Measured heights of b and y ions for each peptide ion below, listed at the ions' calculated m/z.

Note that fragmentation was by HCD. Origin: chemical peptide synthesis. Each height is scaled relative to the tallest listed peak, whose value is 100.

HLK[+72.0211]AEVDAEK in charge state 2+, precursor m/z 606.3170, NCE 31
147.113=97 y1
251.150=100 b2
276.155=23 y2
326.177=1 b5++
347.193=42 y3
375.711=5 b6++
381.187=2 y7++
433.224=6 b7++
451.266=19 b3
462.219=16 y4
481.245=1 y8++
522.303=8 b4
537.787=2 y9++
561.288=12 y5
651.346=27 b5
690.330=10 y6
750.414=17 b6
761.368=30 y7
865.441=39 b7
936.479=22 b8
961.484=75 y8
1065.521=21 b9
1074.568=45 y9

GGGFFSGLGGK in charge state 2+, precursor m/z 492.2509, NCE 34
115.050=13 b2
147.113=20 y1
172.072=15 b3
204.134=14 y2
261.156=44 y3
319.140=7 b4
333.184=21 y7++
374.240=12 y4
431.261=33 y5
518.293=85 y6
665.362=100 y7
812.430=12 y8

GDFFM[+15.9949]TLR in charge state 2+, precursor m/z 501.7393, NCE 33
173.056=15 b2
175.119=80 y1
288.203=20 y2
320.124=19 b3
342.181=18 y5++
389.251=55 y3
415.715=10 y6++
536.286=97 y4
683.354=100 y5
830.423=18 y6